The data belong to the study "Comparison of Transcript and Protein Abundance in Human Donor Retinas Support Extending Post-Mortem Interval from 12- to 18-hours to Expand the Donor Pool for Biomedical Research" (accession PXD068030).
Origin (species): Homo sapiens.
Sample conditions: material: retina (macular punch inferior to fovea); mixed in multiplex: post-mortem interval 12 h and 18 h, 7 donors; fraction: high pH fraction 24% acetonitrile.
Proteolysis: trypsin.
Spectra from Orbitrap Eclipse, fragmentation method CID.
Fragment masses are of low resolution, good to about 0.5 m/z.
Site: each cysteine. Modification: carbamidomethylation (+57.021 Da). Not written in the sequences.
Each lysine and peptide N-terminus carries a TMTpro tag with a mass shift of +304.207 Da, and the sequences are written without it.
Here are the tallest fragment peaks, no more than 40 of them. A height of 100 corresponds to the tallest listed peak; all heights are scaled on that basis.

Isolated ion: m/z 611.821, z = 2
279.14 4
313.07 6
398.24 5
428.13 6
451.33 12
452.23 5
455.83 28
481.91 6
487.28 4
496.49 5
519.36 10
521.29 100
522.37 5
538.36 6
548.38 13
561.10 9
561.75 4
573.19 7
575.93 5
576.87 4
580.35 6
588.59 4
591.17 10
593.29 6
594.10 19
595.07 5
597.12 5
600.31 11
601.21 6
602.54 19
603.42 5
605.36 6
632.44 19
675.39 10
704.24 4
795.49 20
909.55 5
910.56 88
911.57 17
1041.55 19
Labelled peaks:
313.07: y2 +MY
428.13: y3 +D
591.17: y4 +Y
704.24: y5 +L
519.36: b2 +TI
632.44: b3 +L
795.49: b4 +Y
910.56: b5 +D
1041.55: b6 +M
573.19: y4-H2O
911.57: b5 iso1
Rank 1: TILYDMY (firm, 99%)
Modified residues: only the fixed ones; Formula: C51[13C]7H88N8[15N]2O16S; Intensity explained: 39%; Backbone bonds with an ion: 5 of 6; Protein: Protein O-GlcNAcase (OGA, O60502); Residues: 635-641; Measured neutral mass: 1221.627 Da; Termini: one end was not made by the enzyme; Order not fixed by the main ion series: T1-I2